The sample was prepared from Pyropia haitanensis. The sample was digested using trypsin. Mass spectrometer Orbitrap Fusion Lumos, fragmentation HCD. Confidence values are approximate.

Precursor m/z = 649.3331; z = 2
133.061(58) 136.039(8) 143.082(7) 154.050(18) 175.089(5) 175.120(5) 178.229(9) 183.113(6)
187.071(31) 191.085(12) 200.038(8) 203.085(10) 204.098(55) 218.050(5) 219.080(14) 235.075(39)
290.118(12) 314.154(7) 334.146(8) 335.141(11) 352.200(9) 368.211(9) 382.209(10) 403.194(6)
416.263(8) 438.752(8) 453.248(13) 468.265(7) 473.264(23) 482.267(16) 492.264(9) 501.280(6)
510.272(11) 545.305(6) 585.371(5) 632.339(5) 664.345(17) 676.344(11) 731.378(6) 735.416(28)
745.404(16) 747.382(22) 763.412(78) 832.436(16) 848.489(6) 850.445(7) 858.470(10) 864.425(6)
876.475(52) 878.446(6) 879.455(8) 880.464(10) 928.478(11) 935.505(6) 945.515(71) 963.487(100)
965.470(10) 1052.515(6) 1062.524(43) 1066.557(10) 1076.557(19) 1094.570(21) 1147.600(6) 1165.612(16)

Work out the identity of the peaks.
[(133.061, "y1"), (204.098, "y2"), (335.141, "y3"), (352.200, "b3"), (453.248, "b4"), (510.272, "b5"), (664.345, "b7"), (763.412, "b8"), (382.209, "b8 2+"), (438.752, "b9 2+"), (482.267, "b10 2+"), (1094.570, "b11"), (1165.612, "b12"), (187.071, "y2-NH3"), (492.264, "b5-H2O"), (745.404, "b8-H2O"), (945.515, "b10-H2O"), (473.264, "b10-H2O 2+"), (1076.557, "b11-H2O"), (1147.600, "b12-H2O"), (735.416, "a8"), (175.089, "internal-MA-CO"), (191.085, "internal-SM-CO"), (203.085, "internal-MA"), (219.080, "internal-SM"), (290.118, "internal-SMA")]

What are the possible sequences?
{"LTHTGPGVLSMAN": 0.99}

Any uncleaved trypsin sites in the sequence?
Missed cleavages: none.

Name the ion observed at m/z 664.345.
Assignment for m/z 664.345: b7, i.e. the first 7 residues (LTHTGPG), charge 1+.